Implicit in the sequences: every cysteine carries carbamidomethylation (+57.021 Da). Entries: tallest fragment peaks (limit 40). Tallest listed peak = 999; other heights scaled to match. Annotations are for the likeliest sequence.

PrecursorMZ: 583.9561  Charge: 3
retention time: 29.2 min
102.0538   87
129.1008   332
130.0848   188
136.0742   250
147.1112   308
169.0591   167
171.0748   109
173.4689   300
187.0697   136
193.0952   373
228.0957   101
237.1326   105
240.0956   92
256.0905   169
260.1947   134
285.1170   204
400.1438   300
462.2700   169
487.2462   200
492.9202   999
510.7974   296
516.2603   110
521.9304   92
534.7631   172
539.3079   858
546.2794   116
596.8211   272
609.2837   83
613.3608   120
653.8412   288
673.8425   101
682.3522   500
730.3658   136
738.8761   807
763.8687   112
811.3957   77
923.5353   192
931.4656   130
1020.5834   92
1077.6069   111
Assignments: 147.1112 is y1 +K, 260.1947 is y2 +L, 613.3608 is y7, 923.5353 is y10 +PGR, 462.2700 is y10²⁺, 1020.5834 is y11 +P, 510.7974 is y11²⁺, 1077.6069 is y12 +G, 539.3079 is y12²⁺, 596.8211 is y13²⁺ +D, 653.8412 is y14²⁺ +N, 682.3522 is y15²⁺ +G, 738.8761 is y16²⁺ +P[Oxidation], 492.9202 is y16³⁺, 521.9304 is y17³⁺ +S, 187.0697 is b2 +EG, 129.1008 is y1-H2O, 130.0848 is y1-NH3, 673.8425 is y15-NH3²⁺, 730.3658 is y16-NH3²⁺, 169.0591 is b2-H2O, 256.0905 is b3-H2O, 102.0538 is a1, 171.0748 is P[Oxidation]G internal, 285.1170 is P[Oxidation]GN internal, 400.1438 is P[Oxidation]GND internal
Putative IDs:
1. EGSP[Oxidation]GNDGPPGRPGAAGLK, strong, 90%
Molecular formula: C72H116N24O27 | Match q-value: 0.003 | Precursor neutral mass: 1748.846 Da | Residues whose order the peaks leave open: E1-G2, P10-R12, P13-G17

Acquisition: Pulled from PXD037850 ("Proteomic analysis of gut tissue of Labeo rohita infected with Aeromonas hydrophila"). The analysed material came from Labeo rohita. Experimental condition: material: intestine tissue; treatment: vehicle (PBS injection); time: 48 hours post infection. Peptides were generated by digestion with trypsin. MS instrument: Orbitrap Fusion | fragmentation: HCD.